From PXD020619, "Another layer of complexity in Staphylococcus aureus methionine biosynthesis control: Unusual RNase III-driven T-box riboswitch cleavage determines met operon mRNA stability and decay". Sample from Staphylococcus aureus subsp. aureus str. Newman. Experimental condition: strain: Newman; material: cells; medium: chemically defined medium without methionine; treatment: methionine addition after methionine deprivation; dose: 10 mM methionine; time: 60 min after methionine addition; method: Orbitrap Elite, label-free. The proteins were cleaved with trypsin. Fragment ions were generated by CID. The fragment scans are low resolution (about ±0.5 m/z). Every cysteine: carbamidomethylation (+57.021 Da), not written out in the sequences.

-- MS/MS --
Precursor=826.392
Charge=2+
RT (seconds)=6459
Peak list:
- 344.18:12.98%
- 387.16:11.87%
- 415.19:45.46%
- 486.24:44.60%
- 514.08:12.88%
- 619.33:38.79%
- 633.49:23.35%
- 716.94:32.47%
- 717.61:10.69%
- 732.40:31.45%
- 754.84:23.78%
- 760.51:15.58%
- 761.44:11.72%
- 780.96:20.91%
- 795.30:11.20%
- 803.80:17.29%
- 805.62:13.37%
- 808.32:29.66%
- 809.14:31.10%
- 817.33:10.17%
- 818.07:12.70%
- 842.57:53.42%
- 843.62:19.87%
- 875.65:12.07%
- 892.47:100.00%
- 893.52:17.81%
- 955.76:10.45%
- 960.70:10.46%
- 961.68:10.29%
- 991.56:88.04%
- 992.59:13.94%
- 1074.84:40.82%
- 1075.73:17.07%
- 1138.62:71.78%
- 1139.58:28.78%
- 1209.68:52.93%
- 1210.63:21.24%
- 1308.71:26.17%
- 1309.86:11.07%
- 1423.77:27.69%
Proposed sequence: M[+15.9949]VD[-18.0106]VAFVCLGNICR (confidence 0.80); alternatively something unlisted (confidence 0.20)
Precursor neutral mass: 1650.769 Da
Interpreted peaks: [(892.47, "y7"), (991.56, "y8"), (1138.62, "y9"), (1209.68, "y10"), (415.19, "a4"), (486.24, "a5"), (619.33, "y5"), (732.40, "y6"), (1139.58, "y9 isotope"), (1308.71, "y11"), (1210.63, "y10 isotope"), (893.52, "y7 isotope"), (760.51, "b7"), (992.59, "y8 isotope"), (344.18, "b3"), (1309.86, "y11 isotope"), (817.33, "p-18^2+")]